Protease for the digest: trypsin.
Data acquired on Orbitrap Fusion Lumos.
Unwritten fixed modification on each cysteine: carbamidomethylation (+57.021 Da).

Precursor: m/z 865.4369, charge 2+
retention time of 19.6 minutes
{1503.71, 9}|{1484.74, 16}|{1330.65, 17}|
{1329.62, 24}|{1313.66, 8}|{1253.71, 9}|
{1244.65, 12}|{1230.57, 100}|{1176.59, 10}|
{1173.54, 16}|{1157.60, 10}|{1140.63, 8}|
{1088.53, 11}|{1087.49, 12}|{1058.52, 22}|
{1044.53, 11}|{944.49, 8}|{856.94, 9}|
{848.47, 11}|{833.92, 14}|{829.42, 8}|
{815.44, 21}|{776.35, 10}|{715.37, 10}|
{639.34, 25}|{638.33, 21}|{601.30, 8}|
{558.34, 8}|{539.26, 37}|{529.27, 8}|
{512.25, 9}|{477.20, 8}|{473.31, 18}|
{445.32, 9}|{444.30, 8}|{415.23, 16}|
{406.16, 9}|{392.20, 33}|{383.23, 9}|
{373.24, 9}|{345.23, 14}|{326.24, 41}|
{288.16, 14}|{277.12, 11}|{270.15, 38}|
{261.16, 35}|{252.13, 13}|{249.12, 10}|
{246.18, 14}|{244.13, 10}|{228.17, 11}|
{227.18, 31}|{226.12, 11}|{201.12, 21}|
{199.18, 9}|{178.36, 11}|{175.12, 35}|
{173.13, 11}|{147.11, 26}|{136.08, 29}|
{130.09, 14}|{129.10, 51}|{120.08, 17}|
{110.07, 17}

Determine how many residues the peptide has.
Its length is 16 residues.

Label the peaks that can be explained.
  173.13 a2
  175.12 y1
  201.12 b2
  270.15 b3-H2O
  288.16 b3
  345.23 y3
  383.23 b4-H2O
  444.30 y4
  558.34 y5
  815.44 y7
  944.49 y8
  1058.52 y9
  1173.54 y10
  1230.57 y11

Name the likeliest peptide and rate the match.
{"LSSLVGDNEEQNVGIR": "near certain"}

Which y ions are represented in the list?
y1, y3, y4, y5, y7, y8, y9, y10 and y11.

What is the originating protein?
Chaperonin GroEL 1 (groEL1, Q9KNR7), residues 426 to 441.